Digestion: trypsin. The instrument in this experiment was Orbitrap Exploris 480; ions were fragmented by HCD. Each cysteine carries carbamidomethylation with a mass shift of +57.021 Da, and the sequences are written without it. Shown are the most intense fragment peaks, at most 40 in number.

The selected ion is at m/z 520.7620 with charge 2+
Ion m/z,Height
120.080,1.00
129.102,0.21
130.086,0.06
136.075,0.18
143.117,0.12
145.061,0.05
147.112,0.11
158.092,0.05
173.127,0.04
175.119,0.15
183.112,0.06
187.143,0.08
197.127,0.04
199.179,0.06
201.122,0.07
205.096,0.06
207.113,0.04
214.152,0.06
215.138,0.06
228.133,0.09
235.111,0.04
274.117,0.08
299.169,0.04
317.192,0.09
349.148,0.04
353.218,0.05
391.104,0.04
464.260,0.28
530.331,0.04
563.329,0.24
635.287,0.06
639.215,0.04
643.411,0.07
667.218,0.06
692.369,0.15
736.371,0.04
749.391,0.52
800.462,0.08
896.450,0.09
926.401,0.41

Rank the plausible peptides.
GSFGEVFAAR [confident, 99%]

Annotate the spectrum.
120.080: immonium F
749.391: y7
464.260: y4
563.329: y5
692.369: y6
175.119: y1
317.192: y3
274.117: b3-H2O
205.096: internal FG
145.061: b2
158.092: y1-NH3
349.148: b4

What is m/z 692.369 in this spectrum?
Assignment for m/z 692.369: y6, i.e. the last 6 residues (EVFAAR), charge 1+.

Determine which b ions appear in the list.
b2 and b4.

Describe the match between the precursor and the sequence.
From the calculated m/z, 520.7616, an error of +0.7 ppm follows.

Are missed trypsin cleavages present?
None were missed.